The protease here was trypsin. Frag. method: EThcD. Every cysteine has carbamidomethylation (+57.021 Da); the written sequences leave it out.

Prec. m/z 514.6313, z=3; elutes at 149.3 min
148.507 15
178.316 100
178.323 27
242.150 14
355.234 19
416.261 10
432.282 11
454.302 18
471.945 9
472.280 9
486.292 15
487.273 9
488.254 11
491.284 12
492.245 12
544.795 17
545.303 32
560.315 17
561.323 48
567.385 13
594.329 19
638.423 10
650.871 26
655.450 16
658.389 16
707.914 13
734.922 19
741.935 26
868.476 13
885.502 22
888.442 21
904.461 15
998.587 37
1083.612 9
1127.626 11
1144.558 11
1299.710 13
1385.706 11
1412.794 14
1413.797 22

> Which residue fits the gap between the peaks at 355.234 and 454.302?
They sit 99.068 apart, and that matches valine (V) (residue mass 99.068).

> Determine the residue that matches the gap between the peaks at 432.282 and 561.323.
Subtraction gives 129.041, which matches the residue mass of glutamate (E) (129.043).

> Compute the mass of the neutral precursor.
1540.872 Da = 3 × (m/z − 1.00728).

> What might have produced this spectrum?
GAIIVLADDIEATLK
Certainty: 0.99

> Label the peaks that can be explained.
* 242.150 = b3
* 355.234 = b4
* 416.261 = z4
* 432.282 = y4
* 454.302 = b5
* 471.945 = y13+++
* 472.280 = y13+++ M+1
* 488.254 = y9++
* 544.795 = y10++
* 545.303 = z5
* 561.323 = y5
* 567.385 = b6
* 594.329 = y11++
* 638.423 = b7
* 650.871 = y12++
* 655.450 = c7
* 658.389 = z6
* 734.922 = z14++
* 868.476 = b9
* 885.502 = c9
* 888.442 = z8
* 904.461 = y8
* 998.587 = c10
* 1127.626 = c11
* 1299.710 = c13
* 1412.794 = c14
* 1413.797 = c14 M+1